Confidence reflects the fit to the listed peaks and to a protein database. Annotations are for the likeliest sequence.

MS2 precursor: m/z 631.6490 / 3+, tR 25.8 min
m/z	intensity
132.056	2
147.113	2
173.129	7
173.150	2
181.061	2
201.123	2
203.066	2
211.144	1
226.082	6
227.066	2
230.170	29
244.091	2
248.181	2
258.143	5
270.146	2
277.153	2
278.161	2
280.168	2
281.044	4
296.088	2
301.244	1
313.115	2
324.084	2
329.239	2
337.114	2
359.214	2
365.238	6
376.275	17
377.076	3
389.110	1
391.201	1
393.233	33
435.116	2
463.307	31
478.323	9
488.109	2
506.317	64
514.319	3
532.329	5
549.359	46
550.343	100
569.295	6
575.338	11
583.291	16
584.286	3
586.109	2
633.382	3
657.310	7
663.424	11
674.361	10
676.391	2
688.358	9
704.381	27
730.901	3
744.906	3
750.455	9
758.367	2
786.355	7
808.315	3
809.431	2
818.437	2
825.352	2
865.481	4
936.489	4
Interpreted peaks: 173.129 internal-SI-CO | 201.123 internal-SI | 203.066 internal-DS | 226.082 internal-EN-H2O | 230.170 intact tag | 244.091 internal-EN | 281.044 internal-C(triox)E | 365.238 a1 | 376.275 y1 | 393.233 b1 | 463.307 y2 | 478.323 a2 | 506.317 b2 | 532.329 y3-H2O | 550.343 y3 | 657.310 b3 | 663.424 y4 | 750.455 y5 | 786.355 b4 | 865.481 y6
Match: (tmt)-YIC(triox)ENQDSISSK(tmt)
Conf.: high
Modifications: a TMT 6/10/11-plex tag on the N-terminus, trioxidation on C3 and a TMT 6/10/11-plex tag on K12
Precursor error: +0.7 ppm
Share of listed intensity explained: 63%
Backbone bonds with an ion: 10 of 11
Protein match: Albumin (ALB, P02768)
Measured neutral mass: 1891.925 Da

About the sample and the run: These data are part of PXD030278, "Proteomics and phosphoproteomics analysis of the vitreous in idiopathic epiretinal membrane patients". The sample was obtained from Homo sapiens. Recorded for this sample: material: vitreous humor. The peptides result from digestion with trypsin. Recorded with HCD fragmentation (instrument: Orbitrap Exploris 480).